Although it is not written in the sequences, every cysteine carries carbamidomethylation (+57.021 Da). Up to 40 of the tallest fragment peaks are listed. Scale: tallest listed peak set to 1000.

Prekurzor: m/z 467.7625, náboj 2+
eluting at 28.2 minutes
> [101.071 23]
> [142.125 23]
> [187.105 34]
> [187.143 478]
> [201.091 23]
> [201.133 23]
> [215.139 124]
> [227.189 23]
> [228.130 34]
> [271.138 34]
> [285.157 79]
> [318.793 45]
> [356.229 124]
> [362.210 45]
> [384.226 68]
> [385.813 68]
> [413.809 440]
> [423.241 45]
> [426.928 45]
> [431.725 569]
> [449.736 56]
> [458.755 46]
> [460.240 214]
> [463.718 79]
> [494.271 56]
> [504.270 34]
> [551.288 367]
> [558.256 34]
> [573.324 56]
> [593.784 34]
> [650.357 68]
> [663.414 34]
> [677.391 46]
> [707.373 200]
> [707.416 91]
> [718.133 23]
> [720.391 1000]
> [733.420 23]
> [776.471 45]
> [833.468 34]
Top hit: GGLGVGAFTR
How sure: 0.90
Monoisotopic mass: 933.5032 Da | Precursor error: +7.7 ppm | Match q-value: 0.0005 | Protein match: 40S ribosomal protein like (CEY00_Acc05788, A0A2R6RKG4) | Position in protein: 69-78 | Organism: Actinidia chinensis | Precursor neutral mass: 933.510 Da | Order not shown by the fragments: G1-L3, F8-R10
Annotation:
> [101.071 23] [?]
> [142.125 23] [?]
> [187.105 34] [?]
> [187.143 478] [?]
> [201.091 23] [?]
> [201.133 23] [?]
> [215.139 124] [?]
> [227.189 23] [?]
> [228.130 34] [b3]
> [271.138 34] [?]
> [285.157 79] [b4]
> [318.793 45] [?]
> [356.229 124] [a5]
> [362.210 45] [?]
> [384.226 68] [b5]
> [385.813 68] [?]
> [413.809 440] [?]
> [423.241 45] [y3]
> [426.928 45] [?]
> [431.725 569] [?]
> [449.736 56] [?]
> [458.755 46] [parent-H2O(2+)]
> [460.240 214] [?]
> [463.718 79] [?]
> [494.271 56] [y4]
> [504.270 34] [?]
> [551.288 367] [y5]
> [558.256 34] [?]
> [573.324 56] [?]
> [593.784 34] [?]
> [650.357 68] [y6]
> [663.414 34] [?]
> [677.391 46] [?]
> [707.373 200] [y7]
> [707.416 91] [?]
> [718.133 23] [?]
> [720.391 1000] [?]
> [733.420 23] [?]
> [776.471 45] [?]
> [833.468 34] [?]

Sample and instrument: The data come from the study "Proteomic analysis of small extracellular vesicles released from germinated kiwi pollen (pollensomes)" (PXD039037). The sample material stems from Actinidia chinensis. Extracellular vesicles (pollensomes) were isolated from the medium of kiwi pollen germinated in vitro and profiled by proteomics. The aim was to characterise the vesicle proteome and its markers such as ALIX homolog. Enzyme used for proteolysis: trypsin. The measurements were made on TripleTOF 6600.